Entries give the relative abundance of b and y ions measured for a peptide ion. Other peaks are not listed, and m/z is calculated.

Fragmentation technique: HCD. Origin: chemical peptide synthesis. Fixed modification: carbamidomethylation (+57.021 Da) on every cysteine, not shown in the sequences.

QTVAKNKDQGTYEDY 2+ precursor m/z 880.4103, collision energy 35
182.081 ... 856 [y1]
230.114 ... 999 [b2]
297.108 ... 634 [y2]
329.182 ... 444 [b3]
400.219 ... 254 [b4]
426.151 ... 127 [y3]
528.314 ... 127 [b5]
589.214 ... 159 [y4]
642.357 ... 174 [b6]
789.873 ... 143 [b14²⁺]
885.479 ... 190 [b8]
1070.559 ... 111 [b10]
1171.607 ... 95 [b11]
1232.507 ... 285 [y10]
1360.602 ... 206 [y11]
1431.639 ... 301 [y12]
1530.707 ... 95 [y13]

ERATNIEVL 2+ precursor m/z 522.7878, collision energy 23
132.102 ... 120 [y1]
231.170 ... 250 [y2]
343.185 ... 50 [b6²⁺]
360.213 ... 20 [y3]
407.706 ... 320 [b7²⁺]
457.241 ... 130 [b8²⁺]
572.279 ... 60 [b5]
685.363 ... 180 [b6]
814.405 ... 999 [b7]
913.474 ... 260 [b8]

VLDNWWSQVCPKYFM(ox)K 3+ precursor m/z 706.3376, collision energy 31
147.113 ... 250 [y1]
213.160 ... 669 [b2]
294.148 ... 230 [y2]
328.187 ... 290 [b3]
415.217 ... 60 [y6²⁺]
441.217 ... 150 [y3]
442.230 ... 60 [b4]
495.233 ... 50 [y7²⁺]
604.280 ... 160 [y4]
608.796 ... 60 [y9²⁺]
628.309 ... 150 [b5]
652.312 ... 919 [y10²⁺]
732.375 ... 40 [y5]
745.352 ... 999 [y11²⁺]
814.388 ... 40 [b6]
829.428 ... 699 [y6]
838.392 ... 280 [y12²⁺]
838.898 ... 340 [b13²⁺]
895.413 ... 260 [y13²⁺]
901.420 ... 40 [b7]
912.432 ... 100 [b14²⁺]
952.927 ... 709 [y14²⁺]
989.458 ... 579 [y7]
1009.469 ... 130 [y15²⁺]
1088.527 ... 320 [y8]
1216.585 ... 110 [y9]
1303.617 ... 370 [y10]

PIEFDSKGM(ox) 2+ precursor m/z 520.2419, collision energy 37
166.053 ... 490 [y1]
211.144 ... 999 [b2]
223.075 ... 280 [y2]
277.118 ... 90 [y5²⁺]
340.187 ... 410 [b3]
351.170 ... 569 [y3]
438.202 ... 869 [y4]
487.255 ... 50 [b4]
553.229 ... 450 [y5]
602.282 ... 70 [b5]
700.297 ... 490 [y6]
829.340 ... 470 [y7]
942.424 ... 170 [y8]

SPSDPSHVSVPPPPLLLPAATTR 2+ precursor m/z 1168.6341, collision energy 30
272.124 ... 10 [b3]
387.151 ... 10 [b4]
448.251 ... 40 [y4]
519.289 ... 10 [y5]
616.341 ... 60 [y6]
642.815 ... 20 [b13²⁺]
672.406 ... 30 [y13²⁺]
708.295 ... 60 [b7]
729.425 ... 20 [y7]
807.363 ... 190 [b8]
842.509 ... 30 [y8]
894.395 ... 110 [b9]
955.594 ... 20 [y9]
993.464 ... 539 [b10]
1076.592 ... 30 [y21²⁺]
1090.516 ... 30 [b11]
1149.699 ... 30 [y11]
1246.752 ... 70 [y12]
1343.805 ... 999 [y13]
1442.873 ... 40 [y14]
1529.905 ... 120 [y15]
1628.973 ... 30 [y16]

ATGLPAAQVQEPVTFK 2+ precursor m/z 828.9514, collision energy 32
147.113 ... 87 [y1]
173.092 ... 152 [b2]
230.114 ... 423 [b3]
294.181 ... 141 [y2]
343.198 ... 130 [b4]
395.229 ... 250 [y3]
440.250 ... 22 [b5]
494.297 ... 33 [y4]
511.287 ... 43 [b6]
582.325 ... 33 [b7]
591.350 ... 858 [y5]
657.856 ... 586 [y12²⁺]
710.383 ... 11 [b8]
720.393 ... 206 [y6]
848.451 ... 304 [y7]
947.520 ... 380 [y8]
1075.578 ... 195 [y9]
1146.615 ... 293 [y10]
1217.652 ... 185 [y11]
1314.705 ... 999 [y12]
1484.811 ... 11 [y14]

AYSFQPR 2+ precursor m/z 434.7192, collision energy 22
235.108 ... 250 [b2]
272.172 ... 90 [y2]
317.669 ... 30 [y5²⁺]
322.140 ... 40 [b3]
399.201 ... 70 [y6²⁺]
400.230 ... 80 [y3]
547.299 ... 140 [y4]
634.331 ... 999 [y5]
797.394 ... 30 [y6]

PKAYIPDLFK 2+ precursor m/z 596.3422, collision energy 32
147.113 ... 160 [y1]
226.155 ... 529 [b2]
294.181 ... 160 [y2]
297.192 ... 240 [b3]
393.213 ... 20 [b7²⁺]
407.265 ... 220 [y3]
460.255 ... 70 [b4]
522.292 ... 30 [y4]
547.816 ... 320 [y9²⁺]
573.340 ... 140 [b5]
619.345 ... 999 [y5]
732.429 ... 180 [y6]
785.419 ... 80 [b7]
895.492 ... 290 [y7]
898.503 ... 80 [b8]
966.529 ... 839 [y8]
1045.572 ... 40 [b9]
1094.625 ... 90 [y9]